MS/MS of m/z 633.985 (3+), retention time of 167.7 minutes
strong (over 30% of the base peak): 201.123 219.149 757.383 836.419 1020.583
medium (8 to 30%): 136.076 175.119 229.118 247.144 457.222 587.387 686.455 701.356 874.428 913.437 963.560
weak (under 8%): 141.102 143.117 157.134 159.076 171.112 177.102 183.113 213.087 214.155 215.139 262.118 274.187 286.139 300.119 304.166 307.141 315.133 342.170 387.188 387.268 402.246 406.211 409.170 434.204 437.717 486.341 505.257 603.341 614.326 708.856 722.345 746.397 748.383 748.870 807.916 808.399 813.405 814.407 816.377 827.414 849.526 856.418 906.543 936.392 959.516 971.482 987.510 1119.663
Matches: unassigned

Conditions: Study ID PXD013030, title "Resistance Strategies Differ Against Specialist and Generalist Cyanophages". Proteins extracted in 2% SDC with sonication, reduced, alkylated and digested twice with trypsin, desalted on C18 tips; label-free reverse-phase nanoLC (180 min gradient) on a Q Exactive Plus, positive mode, top-10 HCD. Sample conditions: organism: Synechococcus; treatment: cyanophage infection. Proteins were cut into peptides with trypsin. Fragmentation was done with HCD.